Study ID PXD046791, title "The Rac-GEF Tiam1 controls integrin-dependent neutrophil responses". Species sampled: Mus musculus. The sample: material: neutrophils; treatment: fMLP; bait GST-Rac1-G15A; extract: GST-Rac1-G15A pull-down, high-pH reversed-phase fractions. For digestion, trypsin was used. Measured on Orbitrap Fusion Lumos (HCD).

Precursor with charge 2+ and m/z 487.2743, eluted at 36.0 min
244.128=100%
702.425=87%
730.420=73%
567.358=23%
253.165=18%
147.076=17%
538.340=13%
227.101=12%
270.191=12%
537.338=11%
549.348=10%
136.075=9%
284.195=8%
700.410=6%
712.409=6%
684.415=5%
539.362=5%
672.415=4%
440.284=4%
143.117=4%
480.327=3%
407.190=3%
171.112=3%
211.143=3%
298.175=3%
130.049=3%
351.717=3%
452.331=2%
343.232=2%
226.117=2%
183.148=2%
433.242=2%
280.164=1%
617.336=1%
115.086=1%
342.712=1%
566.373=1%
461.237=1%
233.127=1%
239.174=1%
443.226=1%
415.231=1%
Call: LRPLSYPQ (prob. 99%)
Calculated monoisotopic mass: 972.5393 Da
Mass error: -5.4 ppm
Bonds covered: 5 of 7
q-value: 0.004
Measured neutral mass: 972.534 Da
Residues the ladder does not order: L1-R2, P3-L4
Peak identities: 147.076: y1, 244.128: y2, 407.190: y3, 270.191: b2, 480.327: b4, 567.358: b5, 730.420: b6, 130.049: y1-NH3, 226.117: y2-H2O, 227.101: y2-NH3, 253.165: b2-NH3, 549.348: b5-H2O, 712.409: b6-H2O, 452.331: a4, 539.362: a5, 702.425: a6, 183.148: internal-PL-CO, 211.143: internal-PL, 280.164: internal-PLS-H2O, 298.175: internal-PLS, 461.237: internal-PLSY, 136.075: imm. Y